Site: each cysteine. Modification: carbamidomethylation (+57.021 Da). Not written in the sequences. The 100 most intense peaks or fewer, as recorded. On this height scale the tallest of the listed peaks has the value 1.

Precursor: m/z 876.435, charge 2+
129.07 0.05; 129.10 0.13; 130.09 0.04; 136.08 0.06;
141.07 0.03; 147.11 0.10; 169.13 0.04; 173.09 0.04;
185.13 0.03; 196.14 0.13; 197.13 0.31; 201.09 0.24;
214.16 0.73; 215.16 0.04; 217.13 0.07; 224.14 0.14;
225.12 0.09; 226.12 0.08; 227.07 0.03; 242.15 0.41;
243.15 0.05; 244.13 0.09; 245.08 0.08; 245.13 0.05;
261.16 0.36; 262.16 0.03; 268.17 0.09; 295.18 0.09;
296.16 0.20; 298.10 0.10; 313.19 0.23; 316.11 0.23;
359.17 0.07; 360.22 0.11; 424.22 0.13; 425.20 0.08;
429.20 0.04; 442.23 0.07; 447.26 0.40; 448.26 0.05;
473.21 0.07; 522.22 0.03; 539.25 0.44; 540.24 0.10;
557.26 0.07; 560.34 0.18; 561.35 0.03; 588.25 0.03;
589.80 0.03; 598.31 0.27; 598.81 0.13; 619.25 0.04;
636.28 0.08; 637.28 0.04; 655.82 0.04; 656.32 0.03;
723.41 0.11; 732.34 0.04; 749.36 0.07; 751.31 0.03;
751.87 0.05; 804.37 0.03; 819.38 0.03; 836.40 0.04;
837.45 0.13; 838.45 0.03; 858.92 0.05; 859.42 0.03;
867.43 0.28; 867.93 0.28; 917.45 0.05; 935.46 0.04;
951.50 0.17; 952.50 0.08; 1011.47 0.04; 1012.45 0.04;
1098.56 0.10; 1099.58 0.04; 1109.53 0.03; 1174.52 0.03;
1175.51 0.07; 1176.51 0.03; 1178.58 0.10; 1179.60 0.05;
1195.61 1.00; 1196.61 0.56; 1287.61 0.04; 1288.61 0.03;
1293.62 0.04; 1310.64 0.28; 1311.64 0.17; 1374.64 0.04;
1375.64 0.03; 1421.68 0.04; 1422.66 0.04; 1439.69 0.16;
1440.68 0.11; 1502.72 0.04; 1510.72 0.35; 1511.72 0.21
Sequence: QLAEDPFNNYLSVNK
ID confidence: firm, 99%
Mods: none
Formula: C78H118N20O26
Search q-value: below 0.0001
From protein: 30S ribosomal protein S1 (rpsA, A0A6L9JGS6)
Observed mass: 1750.855 Da
Order not shown by the fragments: Q1-L2, F7-N8
Identified fragments:
129.10 → y1-H2O
130.09 → y1-NH3
136.08 → imm. Y
147.11 → y1
173.09 → internal AE-CO
185.13 → internal LA
201.09 → internal AE
214.16 → a2
215.16 → a2 isotope
217.13 → internal PF-CO
224.14 → b2-H2O
225.12 → b2-NH3
227.07 → internal ED-H2O
242.15 → b2
243.15 → y2-H2O
244.13 → y2-NH3
245.08 → internal ED
245.13 → internal PF
261.16 → y2
262.16 → y2 isotope
295.18 → b3-H2O
296.16 → b3-NH3
298.10 → internal AED-H2O
313.19 → b3
316.11 → internal AED
359.17 → internal PFN
360.22 → y3
424.22 → b4-H2O
425.20 → b4-NH3
429.20 → internal LAED
442.23 → b4
447.26 → y4
448.26 → y4 isotope
473.21 → internal PFNN
539.25 → b5-H2O
540.24 → b5-H2O isotope
557.26 → b5
560.34 → y5
561.35 → y5 isotope
589.80 → y10-NH3++
598.31 → y10++
598.81 → y10++ isotope
636.28 → internal PFNNY
637.28 → internal PFNNY isotope
655.82 → y11++
656.32 → y11++ isotope
723.41 → y6
749.36 → internal PFNNYL
837.45 → y7
838.45 → y7 isotope
867.43 → p-H2O++
867.93 → p-H2O++ isotope
1098.56 → y9
1099.58 → y9 isotope
1174.52 → b10-H2O
1175.51 → b10-NH3
1176.51 → b10-NH3 isotope
1178.58 → y10-NH3
1179.60 → y10-NH3 isotope
1195.61 → y10
1196.61 → y10 isotope
1287.61 → b11-H2O
1288.61 → b11-H2O isotope
1293.62 → y11-NH3
1310.64 → y11
1311.64 → y11 isotope
1374.64 → b12-H2O
1375.64 → b12-H2O isotope
1421.68 → y12-H2O
1422.66 → y12-NH3
1439.69 → y12
1440.68 → y12 isotope
1510.72 → y13
1511.72 → y13 isotope

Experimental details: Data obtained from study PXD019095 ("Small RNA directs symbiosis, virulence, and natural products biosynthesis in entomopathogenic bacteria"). Derived from Photorhabdus laumondii. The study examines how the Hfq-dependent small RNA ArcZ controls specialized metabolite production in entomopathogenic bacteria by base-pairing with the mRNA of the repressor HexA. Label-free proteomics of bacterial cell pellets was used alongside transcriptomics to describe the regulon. Digestion: trypsin. Note that the instrument was Q Exactive.